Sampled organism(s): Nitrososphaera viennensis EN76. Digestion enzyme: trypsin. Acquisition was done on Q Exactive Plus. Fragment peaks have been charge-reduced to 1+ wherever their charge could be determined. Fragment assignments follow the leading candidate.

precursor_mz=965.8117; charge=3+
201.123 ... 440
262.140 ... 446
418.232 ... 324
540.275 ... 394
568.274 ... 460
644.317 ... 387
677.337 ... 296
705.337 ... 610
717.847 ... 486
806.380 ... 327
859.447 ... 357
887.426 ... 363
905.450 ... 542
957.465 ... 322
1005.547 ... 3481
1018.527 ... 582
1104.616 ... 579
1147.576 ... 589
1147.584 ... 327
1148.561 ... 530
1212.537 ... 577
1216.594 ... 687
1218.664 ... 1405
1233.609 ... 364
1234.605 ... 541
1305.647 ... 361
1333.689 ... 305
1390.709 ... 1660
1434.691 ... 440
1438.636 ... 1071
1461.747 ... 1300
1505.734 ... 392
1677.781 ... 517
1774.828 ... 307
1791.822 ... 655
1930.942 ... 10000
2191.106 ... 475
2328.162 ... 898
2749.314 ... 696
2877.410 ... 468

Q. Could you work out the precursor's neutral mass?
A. Taking the proton mass 1.00728 off the m/z and then multiplying by 3 gives 2894.413 Da.

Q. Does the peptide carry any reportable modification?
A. Nope.

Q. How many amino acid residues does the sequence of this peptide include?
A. Residues: 27.

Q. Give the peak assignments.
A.
y2 +DK 262.140
y4 +GV 418.232
y9 1005.547
y10 +V 1104.616
y11 +N 1218.664
y12 +D 1333.689
y13 +G 1390.709
y14 +A 1461.747
y21 2191.106
y22 +H 2328.162
b2 +SI 201.123
b5 +ETH 568.274
b6 +H 705.337
b7 +T 806.380
b8 +V 905.450
b9 +L 1018.527
b10 +E 1147.576
b11 +S 1234.605
b12 +A 1305.647
b13 +E 1434.691
b13(2+) 717.847
b14 +A 1505.734
b16 +GD 1677.781
b17 +N 1791.822
b26 2749.314
b11-H2O 1216.594
b12-H2O(2+) 644.317
a5 540.275
a6 677.337

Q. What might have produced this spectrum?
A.
* SIETHHTVLESAEAGDNVGFNLRGVDK: 99%

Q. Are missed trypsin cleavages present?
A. 1 missed: after R23.

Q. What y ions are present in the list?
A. y2, y4, y9, y10, y11, y12, y13, y14, y21 and y22.

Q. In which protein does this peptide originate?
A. Elongation factor 1-alpha (ef1a, A0A060HQ54), residues 279 to 305.